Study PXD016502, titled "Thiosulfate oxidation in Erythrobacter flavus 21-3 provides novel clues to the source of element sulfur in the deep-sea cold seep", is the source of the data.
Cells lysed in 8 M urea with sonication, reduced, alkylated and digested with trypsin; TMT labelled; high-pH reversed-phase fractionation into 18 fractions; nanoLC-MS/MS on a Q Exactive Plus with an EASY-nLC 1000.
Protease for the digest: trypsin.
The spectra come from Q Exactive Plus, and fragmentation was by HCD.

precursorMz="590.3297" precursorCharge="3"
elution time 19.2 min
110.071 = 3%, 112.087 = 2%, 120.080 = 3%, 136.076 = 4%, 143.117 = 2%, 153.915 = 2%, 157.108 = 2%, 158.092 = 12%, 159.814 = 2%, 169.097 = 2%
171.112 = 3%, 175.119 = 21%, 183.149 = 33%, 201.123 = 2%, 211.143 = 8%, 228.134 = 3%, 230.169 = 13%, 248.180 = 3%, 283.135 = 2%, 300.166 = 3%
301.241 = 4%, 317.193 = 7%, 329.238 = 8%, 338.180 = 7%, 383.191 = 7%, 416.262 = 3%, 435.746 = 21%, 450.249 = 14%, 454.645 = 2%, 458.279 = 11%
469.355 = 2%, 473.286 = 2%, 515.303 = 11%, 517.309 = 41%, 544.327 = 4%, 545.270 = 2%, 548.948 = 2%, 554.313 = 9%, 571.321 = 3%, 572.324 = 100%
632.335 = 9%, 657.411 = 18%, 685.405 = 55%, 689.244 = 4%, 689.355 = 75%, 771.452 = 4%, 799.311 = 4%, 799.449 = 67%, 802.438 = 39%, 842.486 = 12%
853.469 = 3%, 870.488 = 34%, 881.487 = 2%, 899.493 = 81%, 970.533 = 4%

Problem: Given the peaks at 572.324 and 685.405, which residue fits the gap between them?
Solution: The gap comes to 113.081. The residue that fits is leucine or isoleucine (L/I), residue mass 113.084.

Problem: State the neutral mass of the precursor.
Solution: 1767.967 Da, obtained as 3 × (m/z − 1.00728).

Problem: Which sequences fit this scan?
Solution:
- [TMT6plex]-VEGGINAPLGDTVAAR (very strong)

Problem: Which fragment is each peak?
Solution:
b4: 572.324
y9: 899.493
y7: 689.355
b6: 799.449
b5: 685.405
y5: 517.309
y8: 802.438
b7: 870.488
int. PL-CO: 183.149
y1: 175.119
a5: 657.411
y9^2+: 450.249
tag ion: 230.169
a7: 842.486
y1-NH3: 158.092
b2: 458.279
b3: 515.303
b4-H2O: 554.313
y6: 632.335
b1: 329.238
int. PL: 211.143
int. PLGD: 383.191
y3: 317.193
y10: 970.533
a1: 301.241
a4: 544.327
a6: 771.452
int. GI: 171.112
int. IN: 228.134
y4: 416.262
y3-NH3: 300.166
y9-H2O: 881.487
imm(R-NH3): 112.087
int. AP: 169.097
int. TV: 201.123
y1-H2O: 157.108
int. GI-CO: 143.117

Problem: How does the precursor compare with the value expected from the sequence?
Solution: Error -0.5 ppm vs. calculated m/z 590.3300.

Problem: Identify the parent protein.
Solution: TonB-dependent receptor (D0Y83_00785, A0A222ERQ0), residues 197 to 212.

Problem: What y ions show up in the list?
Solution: y1, y3, y4, y5, y6, y7, y8, y9 and y10.